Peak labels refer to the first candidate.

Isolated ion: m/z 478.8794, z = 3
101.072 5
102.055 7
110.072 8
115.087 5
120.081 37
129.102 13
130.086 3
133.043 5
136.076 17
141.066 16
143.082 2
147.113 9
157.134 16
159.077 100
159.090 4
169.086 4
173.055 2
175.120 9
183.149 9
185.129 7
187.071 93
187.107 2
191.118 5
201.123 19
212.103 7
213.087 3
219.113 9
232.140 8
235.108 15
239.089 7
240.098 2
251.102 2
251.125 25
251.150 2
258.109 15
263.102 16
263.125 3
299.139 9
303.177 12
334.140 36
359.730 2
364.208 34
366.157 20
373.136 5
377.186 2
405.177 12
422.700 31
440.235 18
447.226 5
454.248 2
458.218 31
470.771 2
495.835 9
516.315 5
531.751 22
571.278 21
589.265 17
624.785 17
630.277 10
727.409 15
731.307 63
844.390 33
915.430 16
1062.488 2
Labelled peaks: Imm-H 110.072 | int. AA-CO 115.087 | Imm-F 120.081 | Imm-C(cam) 133.043 | int. AA 143.082 | int. AI-CO 157.134 | a2+ 159.077 | y1+ 175.120 | int. AI 185.129 | b2+ 187.071 | int. FA-CO 191.118 | int. FA 219.113 | y2+ 232.140 | int. DF-CO 235.108 | b3-H2O+ 240.098 | b3+ 258.109 | int. DF 263.102 | y3+ 303.177 | int. ADF 334.140 | y6++ 366.157 | b4+ 373.136 | int. AADF 405.177 | y7++ 422.700 | y4+ 440.235 | int. DFAI 447.226 | y8++ 458.218 | y9++ 531.751 | y5+ 571.278 | y10++ 589.265 | y11++ 624.785 | y6+ 731.307 | y7+ 844.390 | y8+ 915.430 | y9+ 1062.488
Best candidate: DAADFAIC(+57.02)MHAGR (99%)
Chemical formula: C59H91N19O19S2 | Precursor mass error: -1.1 ppm | Matched intensity: 74% | Source protein: E3 SUMO-protein ligase ZNF451 (ZNF451, Q9Y4E5) | Species: Homo sapiens | Order not fixed by the main ion series: D1-A2

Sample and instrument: Taxonomy: Homo sapiens. Experimental condition: strain: U2OS; treatment: hydroxyurea; time: 2 h; extract: His10-SUMO-2 conjugate purification (denaturing). Cleavage enzyme: trypsin. Precursor fragmentation: HCD.